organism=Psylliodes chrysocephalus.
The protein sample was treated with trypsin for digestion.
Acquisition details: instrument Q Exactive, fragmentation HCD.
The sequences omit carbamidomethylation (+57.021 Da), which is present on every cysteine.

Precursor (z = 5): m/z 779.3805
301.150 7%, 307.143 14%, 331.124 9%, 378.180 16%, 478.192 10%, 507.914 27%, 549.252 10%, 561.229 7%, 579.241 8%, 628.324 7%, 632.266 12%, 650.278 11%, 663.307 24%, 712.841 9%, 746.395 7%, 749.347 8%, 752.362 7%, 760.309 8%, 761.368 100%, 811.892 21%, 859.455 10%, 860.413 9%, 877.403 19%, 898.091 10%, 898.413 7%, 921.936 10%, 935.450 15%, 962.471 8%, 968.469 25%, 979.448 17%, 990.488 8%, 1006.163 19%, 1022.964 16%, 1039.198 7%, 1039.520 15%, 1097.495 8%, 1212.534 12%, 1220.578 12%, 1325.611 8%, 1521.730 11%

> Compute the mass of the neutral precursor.
3891.866 Da, found by subtracting 1.00728 from the m/z and multiplying the difference by 5.

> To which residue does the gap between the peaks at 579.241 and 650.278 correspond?
A gap of 71.037 fits alanine (A), residue mass 71.037.

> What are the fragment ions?
307.143 [y2], 378.180 [y3], 628.324 [y5], 1097.495 [y9], 549.252 [y9 2+], 1212.534 [y10], 1325.611 [y11], 663.307 [y11 2+], 712.841 [y12 2+], 1521.730 [y13], 761.368 [y13 2+], 507.914 [y13 3+], 811.892 [y14 2+], 921.936 [y16 2+], 979.448 [y17 2+], 1022.964 [y18 2+], 1220.578 [y22 2+], 935.450 [y25 3+], 968.469 [y26 3+], 1006.163 [y27 3+], 331.124 [b4], 478.192 [b5], 579.241 [b6], 650.278 [b7], 877.403 [b9], 990.488 [b10], 752.362 [y13-H2O 2+], 561.229 [b6-H2O], 632.266 [b7-H2O], 301.150 [int TAQ]

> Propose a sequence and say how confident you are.
1. GASDFTAQVIVLNHPGQISN(+0.98)GYTPVLDCHTAHIACK [98%]